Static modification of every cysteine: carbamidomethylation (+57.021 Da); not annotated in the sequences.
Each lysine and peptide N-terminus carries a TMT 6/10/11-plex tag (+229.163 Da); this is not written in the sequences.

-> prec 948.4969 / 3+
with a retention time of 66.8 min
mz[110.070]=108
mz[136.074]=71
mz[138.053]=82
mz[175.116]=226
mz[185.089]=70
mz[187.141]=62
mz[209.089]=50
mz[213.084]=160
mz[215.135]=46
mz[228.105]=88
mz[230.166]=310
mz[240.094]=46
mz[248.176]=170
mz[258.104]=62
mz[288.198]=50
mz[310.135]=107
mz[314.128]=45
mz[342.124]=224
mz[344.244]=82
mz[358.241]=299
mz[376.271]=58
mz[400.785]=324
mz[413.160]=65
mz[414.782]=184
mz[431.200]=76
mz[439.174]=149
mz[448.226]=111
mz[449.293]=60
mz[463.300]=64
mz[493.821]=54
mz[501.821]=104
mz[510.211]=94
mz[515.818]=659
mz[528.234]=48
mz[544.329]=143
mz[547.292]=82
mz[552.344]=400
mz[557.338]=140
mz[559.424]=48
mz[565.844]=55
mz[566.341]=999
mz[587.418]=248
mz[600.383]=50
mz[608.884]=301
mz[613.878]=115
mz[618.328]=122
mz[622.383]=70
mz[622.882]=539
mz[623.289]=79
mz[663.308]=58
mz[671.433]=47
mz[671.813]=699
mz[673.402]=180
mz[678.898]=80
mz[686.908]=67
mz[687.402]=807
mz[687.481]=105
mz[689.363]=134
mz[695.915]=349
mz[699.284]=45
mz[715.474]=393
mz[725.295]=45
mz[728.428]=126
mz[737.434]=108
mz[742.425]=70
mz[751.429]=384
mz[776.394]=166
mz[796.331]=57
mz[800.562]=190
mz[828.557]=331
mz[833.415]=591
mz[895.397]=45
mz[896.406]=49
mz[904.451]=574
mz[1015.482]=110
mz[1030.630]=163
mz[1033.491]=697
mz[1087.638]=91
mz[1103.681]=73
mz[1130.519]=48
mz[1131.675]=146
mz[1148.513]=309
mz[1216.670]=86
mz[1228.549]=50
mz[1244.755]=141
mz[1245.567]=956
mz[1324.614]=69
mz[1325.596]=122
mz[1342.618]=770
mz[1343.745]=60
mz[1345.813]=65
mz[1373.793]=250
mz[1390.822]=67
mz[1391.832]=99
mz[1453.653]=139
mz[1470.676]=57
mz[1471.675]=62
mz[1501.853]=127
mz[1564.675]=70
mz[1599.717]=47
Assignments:
mz,ion
175.116,y1
288.198,y2
448.226,y3
547.292,y4
618.328,y5
689.363,y6
776.394,y7
833.415,y8
904.451,y9
1033.491,y10
1148.513,y11
1245.567,y12
623.289,y12++
1342.618,y13
671.813,y13++
1470.676,y14
1599.717,y15
587.418,b1
715.474,b2
358.241,b2++
828.557,b3
414.782,b3++
1030.630,b4
515.818,b4++
1131.675,b5
566.341,b5++
1244.755,b6
622.882,b6++
1373.793,b7
687.402,b7++
1501.853,b8
751.429,b8++
431.200,y3-NH3
1015.482,y10-H2O
1228.549,y12-NH3
1324.614,y13-H2O
1325.596,y13-NH3
1453.653,y14-NH3
557.338,b5-H2O++
613.878,b6-H2O++
742.425,b8-H2O++
559.424,a1
687.481,a2
800.562,a3
1103.681,a5
185.089,int(PD-CO)
187.141,int(TL-CO)
213.084,int(PD)
215.135,int(TL)
240.094,int(EQ-H2O)
258.104,int(EQ)
310.135,int(PPD)
342.124,int(PDE)
413.160,int(PDEA)
439.174,int(PPDE)
510.211,int(PPDEA)
230.166,tag ion
1471.675,y14 M+1
Possible sequences: {"KQIW(ox)TLEQPPDEAGSAAVCLR": "fairly high"}
Molecular formula: C119[13C]8H205N31[15N]2O38S
Mass error: -12.8 ppm
Matched intensity: 77%
Source protein: Fascin (Fscn1, Q61553)
Position in protein: 43-63
Species: Mus musculus
Neutral mass: 2842.469 Da

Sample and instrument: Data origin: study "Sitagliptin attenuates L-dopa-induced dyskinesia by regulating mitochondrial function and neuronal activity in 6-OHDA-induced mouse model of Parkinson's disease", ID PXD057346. The specimen is from Mus musculus. Sample details: run type: fraction series; material: striatum; mixed conditions: vehicle + L-dopa and sitagliptin + L-dopa; fraction: fraction 05. Digestion was done with trypsin. MS2 spectra: HCD, acquired on Orbitrap Exploris 240.